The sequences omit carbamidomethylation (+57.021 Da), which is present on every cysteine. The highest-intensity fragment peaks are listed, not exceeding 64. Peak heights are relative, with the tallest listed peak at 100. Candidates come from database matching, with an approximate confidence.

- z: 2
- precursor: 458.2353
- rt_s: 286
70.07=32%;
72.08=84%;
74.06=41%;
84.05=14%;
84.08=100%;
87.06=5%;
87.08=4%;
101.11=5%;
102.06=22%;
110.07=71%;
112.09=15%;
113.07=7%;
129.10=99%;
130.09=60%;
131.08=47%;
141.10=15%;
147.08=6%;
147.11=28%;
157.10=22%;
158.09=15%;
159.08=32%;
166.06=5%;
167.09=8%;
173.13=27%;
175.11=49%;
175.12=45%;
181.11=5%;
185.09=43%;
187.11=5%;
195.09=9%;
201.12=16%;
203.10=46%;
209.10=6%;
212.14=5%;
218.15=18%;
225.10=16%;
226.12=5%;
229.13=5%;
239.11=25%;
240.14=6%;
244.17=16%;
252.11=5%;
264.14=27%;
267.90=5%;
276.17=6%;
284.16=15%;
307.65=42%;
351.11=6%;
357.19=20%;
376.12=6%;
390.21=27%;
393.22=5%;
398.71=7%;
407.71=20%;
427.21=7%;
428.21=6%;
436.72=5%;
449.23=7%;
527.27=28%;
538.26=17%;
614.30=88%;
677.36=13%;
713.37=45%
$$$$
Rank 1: TTVSHNTR - 99%
Calculated mass: 914.4570 Da; Intensity explained: 55%; Backbone bonds with an ion: 7 of 7; Source protein: NADH-cytochrome b5 reductase 1 (Cyb5r1, Q9DB73); Residues: 55-62; Neutral mass: 914.456 Da
Marked peaks: 72.08 = immonium V | 74.06 = a(1) | 87.06 = immonium N | 110.07 = immonium H | 112.09 = immonium R-NH3 | 158.09 = y(1)-NH3 | 173.13 = int(TV-CO) | 175.11 = a(2) | 175.12 = y(1) | 185.09 = b(2)-H2O | 187.11 = int(VS) | 201.12 = int(TV) | 203.10 = b(2) | 225.10 = int(SH) | 252.11 = int(HN) | 264.14 = y(4) 2+ | 276.17 = y(2) | 284.16 = b(3)-H2O | 307.65 = y(5) 2+ | 357.19 = y(6) 2+ | 390.21 = y(3) | 398.71 = y(7)-H2O 2+ | 407.71 = y(7) 2+ | 449.23 = precursor-H2O 2+ | 527.27 = y(4) | 614.30 = y(5) | 713.37 = y(6)

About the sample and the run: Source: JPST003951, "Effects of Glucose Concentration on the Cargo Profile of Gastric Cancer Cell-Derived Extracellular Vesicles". Organism of origin: Mus musculus. EVs isolated from conditioned media of GAN-KP cells; proteins analysed by LC-MS/MS on a Q Exactive and searched against SwissProt Mus musculus. The sample: strain: GAN-KP gastric cancer cells; material: extracellular vesicles from conditioned medium. Proteolytic enzyme: trypsin. Instrument | Q Exactive.